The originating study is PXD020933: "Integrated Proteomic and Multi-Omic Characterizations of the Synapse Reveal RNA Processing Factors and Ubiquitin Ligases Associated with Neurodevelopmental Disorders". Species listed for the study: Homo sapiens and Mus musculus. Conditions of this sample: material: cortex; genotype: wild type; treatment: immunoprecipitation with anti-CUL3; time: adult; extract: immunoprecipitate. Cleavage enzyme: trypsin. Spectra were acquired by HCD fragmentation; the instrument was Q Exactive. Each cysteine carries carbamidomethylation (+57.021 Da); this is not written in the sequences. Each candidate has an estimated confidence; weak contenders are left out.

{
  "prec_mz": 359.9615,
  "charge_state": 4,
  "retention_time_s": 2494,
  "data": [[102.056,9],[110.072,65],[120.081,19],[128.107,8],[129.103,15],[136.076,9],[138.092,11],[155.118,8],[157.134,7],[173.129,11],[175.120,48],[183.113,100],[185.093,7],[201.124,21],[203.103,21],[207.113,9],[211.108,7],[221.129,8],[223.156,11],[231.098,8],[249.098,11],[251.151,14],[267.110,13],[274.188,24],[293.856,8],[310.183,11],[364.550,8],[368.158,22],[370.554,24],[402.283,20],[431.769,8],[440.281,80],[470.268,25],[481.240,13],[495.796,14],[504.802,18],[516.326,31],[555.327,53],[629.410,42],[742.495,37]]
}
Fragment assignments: {"a(1)": 102.056, "H immonium": 110.072, "y(1)": 175.120, "a(2)": 201.124, "internal-TE-CO": 203.103, "b(2)-H2O": 211.108, "internal-HL-CO": 223.156, "internal-TE": 231.098, "internal-EH-H2O": 249.098, "internal-HL": 251.151, "internal-EH": 267.110, "y(2)": 274.188, "y(7)(3+)": 293.856, "internal-TEH": 368.158, "y(9)(3+)": 370.554, "y(3)": 402.283, "y(7)-NH3(2+)": 431.769, "y(7)(2+)": 440.281, "internal-TEHL": 481.240, "y(8)-H2O(2+)": 495.796, "y(8)(2+)": 504.802, "y(4)": 516.326, "y(9)(2+)": 555.327, "y(5)": 629.410, "y(6)": 742.495}
Putative IDs:
  EVVTEHLINKVR | 0.99
PTMs: none
Chemical formula: C63H109N19O19
Calculated monoisotopic mass: 1435.8147 Da
Mass error: +1.5 ppm
Cleavages seen: 9 of 11
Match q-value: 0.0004